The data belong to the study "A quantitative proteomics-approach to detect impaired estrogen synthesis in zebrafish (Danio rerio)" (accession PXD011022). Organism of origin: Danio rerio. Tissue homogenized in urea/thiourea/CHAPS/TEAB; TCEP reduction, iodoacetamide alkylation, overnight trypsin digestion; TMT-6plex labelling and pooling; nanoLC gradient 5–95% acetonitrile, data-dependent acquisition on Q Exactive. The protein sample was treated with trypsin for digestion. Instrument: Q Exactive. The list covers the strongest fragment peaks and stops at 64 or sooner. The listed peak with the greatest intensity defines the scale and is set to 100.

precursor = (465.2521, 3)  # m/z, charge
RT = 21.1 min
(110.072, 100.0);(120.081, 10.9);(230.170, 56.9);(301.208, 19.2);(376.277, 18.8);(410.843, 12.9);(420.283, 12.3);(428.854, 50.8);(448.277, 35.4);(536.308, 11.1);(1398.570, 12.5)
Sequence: (+229.16)-AFLHC(+57.02)C(+57.02)K(+229.16) 0.98
Modifications: a TMT 6/10/11-plex tag on the N-terminus, carbamidomethylation on C5, carbamidomethylation on C6 and a TMT 6/10/11-plex tag on K7; Formula: C56[13C]8H102N14[15N]2O14S2; Theoretical neutral mass: 1392.7412 Da; Explained intensity: 78%; Cleavages seen: 4 of 6; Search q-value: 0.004
Annotated peaks: 110.07 Imm-H | 230.17 intact tag | 448.28 b2 | 301.21 b1 | 376.28 y1 | 420.28 a2 | 536.31 y2 | 120.08 Imm-F